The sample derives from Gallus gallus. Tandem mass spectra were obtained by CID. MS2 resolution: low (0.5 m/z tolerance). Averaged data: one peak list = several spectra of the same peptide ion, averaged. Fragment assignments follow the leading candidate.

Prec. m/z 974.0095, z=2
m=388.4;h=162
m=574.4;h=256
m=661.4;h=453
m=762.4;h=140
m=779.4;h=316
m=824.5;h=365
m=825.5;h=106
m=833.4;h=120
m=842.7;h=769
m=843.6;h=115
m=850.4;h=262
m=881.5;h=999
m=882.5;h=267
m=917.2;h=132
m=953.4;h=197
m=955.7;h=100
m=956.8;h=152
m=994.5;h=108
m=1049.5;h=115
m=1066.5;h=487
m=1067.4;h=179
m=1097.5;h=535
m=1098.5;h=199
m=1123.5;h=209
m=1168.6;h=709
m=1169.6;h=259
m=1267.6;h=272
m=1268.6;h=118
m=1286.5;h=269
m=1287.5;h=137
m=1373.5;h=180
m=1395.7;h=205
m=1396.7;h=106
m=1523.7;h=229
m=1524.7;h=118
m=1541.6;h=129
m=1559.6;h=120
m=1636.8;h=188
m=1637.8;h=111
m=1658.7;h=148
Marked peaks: y5 (574.4), y6 (661.4), b7-NH3 (762.4), b7 (779.4), y7 (824.5), y7 isotope (825.5), b8-NH3 (833.4), b8 (850.4), y8 (881.5), y8 isotope (882.5), y17++ (917.2), b9 (953.4), y9 (994.5), b10-NH3 (1049.5), b10 (1066.5), b10 isotope (1067.4), y10 (1097.5), y10 isotope (1098.5), b11 (1123.5), y11 (1168.6), y11 isotope (1169.6), y12 (1267.6), b12 (1286.5), b12 isotope (1287.5), b13 (1373.5), y13 (1395.7), y13 isotope (1396.7), y14 (1523.7), y14 isotope (1524.7), b15 (1559.6), y15 (1636.8), y15 isotope (1637.8), b16 (1658.7)
Ranked matches:
* NPVLQQVACLGYSSVVNR: 99%
Formula: C84H139N25O26S | Calculated monoisotopic mass: 1946.0044 Da | Explained intensity: 85% | Bond coverage: 14 of 17 | Organism: Gallus gallus | Residues whose order the peaks leave open: P2-V3, S14-V15, N17-R18